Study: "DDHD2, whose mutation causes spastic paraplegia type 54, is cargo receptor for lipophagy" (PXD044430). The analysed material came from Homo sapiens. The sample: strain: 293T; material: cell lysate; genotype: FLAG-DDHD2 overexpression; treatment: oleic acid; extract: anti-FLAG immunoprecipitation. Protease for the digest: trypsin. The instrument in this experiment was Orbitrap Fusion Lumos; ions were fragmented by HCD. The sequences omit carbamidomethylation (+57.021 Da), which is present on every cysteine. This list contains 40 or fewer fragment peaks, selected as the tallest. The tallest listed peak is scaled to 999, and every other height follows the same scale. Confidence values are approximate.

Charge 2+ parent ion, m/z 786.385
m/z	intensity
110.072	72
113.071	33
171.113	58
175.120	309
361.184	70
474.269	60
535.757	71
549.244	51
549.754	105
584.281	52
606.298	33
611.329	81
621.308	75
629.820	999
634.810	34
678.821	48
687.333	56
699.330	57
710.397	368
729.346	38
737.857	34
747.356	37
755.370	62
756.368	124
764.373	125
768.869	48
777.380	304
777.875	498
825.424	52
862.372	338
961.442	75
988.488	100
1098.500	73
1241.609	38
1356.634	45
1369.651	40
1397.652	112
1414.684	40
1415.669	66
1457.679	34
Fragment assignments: 175.120 y1 +R, 361.184 y3 +GE, 474.269 y4 +L, 611.329 y5 +H, 710.397 y6 +V, 825.424 y7 +D, 988.488 y8 +Y, 629.820 y11++ +GGR, 687.333 y12++ +D, 737.857 y13++ +T, 584.281 b6, 862.372 b8 +YD, 961.442 b9 +V, 1098.500 b10 +H, 549.754 b10++, 606.298 b11++ +L, 634.810 b12++ +G, 1397.652 b13 +E, 699.330 b13++, 1241.609 y11-NH3, 621.308 y11-NH3++, 1356.634 y12-NH3, 678.821 y12-NH3++, 1457.679 y13-NH3, 171.113 a2, 1369.651 a13, 777.380 precursor-H2O++, 777.875 precursor-NH3++, 110.072 H immonium
Proposed peptides:
  PTDGGRYDVHLGER	99%
PTMs: none
Formula: C66H102N22O23
Calculated mass: 1570.7488 Da
Matched intensity: 86%
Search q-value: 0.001
Protein: Triacylglycerol hydrolase DDHD2 (DDHD2, O94830)
Position in protein: 83-96
Organism: Homo sapiens
Stretches of unproven order: G4-R6